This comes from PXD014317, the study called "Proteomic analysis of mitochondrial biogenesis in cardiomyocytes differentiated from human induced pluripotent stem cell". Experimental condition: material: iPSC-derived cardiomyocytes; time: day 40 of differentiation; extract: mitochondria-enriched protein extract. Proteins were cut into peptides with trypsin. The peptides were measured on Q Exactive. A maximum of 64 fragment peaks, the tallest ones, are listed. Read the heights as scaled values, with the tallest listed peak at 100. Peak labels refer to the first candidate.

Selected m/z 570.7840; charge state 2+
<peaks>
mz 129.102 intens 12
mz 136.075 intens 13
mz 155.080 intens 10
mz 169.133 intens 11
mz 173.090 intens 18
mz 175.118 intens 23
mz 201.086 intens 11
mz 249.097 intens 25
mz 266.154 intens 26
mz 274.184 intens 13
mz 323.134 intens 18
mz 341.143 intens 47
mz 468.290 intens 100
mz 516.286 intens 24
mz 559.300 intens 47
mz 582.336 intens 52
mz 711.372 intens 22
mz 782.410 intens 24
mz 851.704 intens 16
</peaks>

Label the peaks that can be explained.
| m/z | ion |
|---|---|
| 175.118 | y1+ +R |
| 274.184 | y2+ +V |
| 468.290 | y4+ +PP |
| 582.336 | y5+ +N |
| 711.372 | y6+ +E |
| 782.410 | y7+ +A |
| 201.086 | b2+ +EA |
| 341.143 | b4-H2O+ |
| 173.090 | a2+ |

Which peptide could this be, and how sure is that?
EASAAENPPVR
Confidence: confident, 99%